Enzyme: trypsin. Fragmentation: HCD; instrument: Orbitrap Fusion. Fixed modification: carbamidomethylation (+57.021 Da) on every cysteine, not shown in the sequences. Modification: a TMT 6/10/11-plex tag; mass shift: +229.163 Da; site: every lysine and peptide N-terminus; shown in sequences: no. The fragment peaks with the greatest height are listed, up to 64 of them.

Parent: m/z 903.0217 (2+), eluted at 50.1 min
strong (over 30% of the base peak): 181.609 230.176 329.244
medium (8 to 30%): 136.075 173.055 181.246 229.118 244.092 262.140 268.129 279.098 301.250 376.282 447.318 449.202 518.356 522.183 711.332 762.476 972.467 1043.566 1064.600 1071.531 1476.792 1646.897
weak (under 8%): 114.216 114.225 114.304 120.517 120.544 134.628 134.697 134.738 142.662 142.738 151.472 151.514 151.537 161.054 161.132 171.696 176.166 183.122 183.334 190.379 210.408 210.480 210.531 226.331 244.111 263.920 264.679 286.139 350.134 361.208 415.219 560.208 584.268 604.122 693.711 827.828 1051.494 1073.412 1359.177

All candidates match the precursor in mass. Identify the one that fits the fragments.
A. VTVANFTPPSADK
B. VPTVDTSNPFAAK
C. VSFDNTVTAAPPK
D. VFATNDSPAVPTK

(B)
b and y ion matches: 3 for A, 8 for B, 3 for C and 3 for D.

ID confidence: confident
Marked peaks: 301.25 -> a1; 329.24 -> b1; 376.28 -> y1; 447.32 -> y2; 518.36 -> y3; 762.48 -> y5; 1043.57 -> b8; 1064.60 -> y8; 1476.79 -> y12